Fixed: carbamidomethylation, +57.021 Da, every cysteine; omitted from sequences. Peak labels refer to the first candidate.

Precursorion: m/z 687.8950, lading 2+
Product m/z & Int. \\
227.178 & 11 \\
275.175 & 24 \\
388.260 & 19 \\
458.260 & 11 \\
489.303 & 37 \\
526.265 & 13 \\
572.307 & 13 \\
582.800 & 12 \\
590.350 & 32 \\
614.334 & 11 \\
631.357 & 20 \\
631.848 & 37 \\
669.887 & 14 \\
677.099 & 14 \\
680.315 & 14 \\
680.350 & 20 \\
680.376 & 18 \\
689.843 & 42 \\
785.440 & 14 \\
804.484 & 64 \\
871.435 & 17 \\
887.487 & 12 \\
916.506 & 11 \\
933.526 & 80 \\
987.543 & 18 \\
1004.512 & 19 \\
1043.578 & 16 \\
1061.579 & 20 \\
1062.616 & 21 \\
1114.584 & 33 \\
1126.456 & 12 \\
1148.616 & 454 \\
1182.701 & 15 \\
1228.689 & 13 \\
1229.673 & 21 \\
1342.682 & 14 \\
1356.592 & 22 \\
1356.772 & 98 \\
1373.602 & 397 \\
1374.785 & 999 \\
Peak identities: 1374.785 (parent); 1148.616 (y9); 933.526 (y7); 804.484 (y6); 489.303 (y4); 590.350 (y5); 275.175 (y2); 631.357 (y10++); 1061.579 (y8); 388.260 (y3); 987.543 (b8); 1043.578 (y8-H2O); 785.440 (b6); 1228.689 (b10); 458.260 (y7-H2O++); 916.506 (y7-NH3); 227.178 (b2)
Top hit: ILSQEK[+86.0368]TTLQK
ID confidence: 90%
Modified residues: hydroxyisobutyrylation on K6
Elemental formula: C60H107N15O21
Mass error: -0.8 ppm
Bond coverage: 10 of 10
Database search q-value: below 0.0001
Source protein: Calcium-independent phospholipase A2-gamma (Pnpla8, Q8K1N1)
Organism: Mus musculus
Precursor neutral mass: 1373.775 Da

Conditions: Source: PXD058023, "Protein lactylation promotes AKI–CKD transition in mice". Sample: Mus musculus. Sample details: material: kidney. The proteins were cleaved with trypsin. Instrument = timsTOF Pro. Processing: isotope clusters collapsed and converted to charge 1; other peaks left as measured.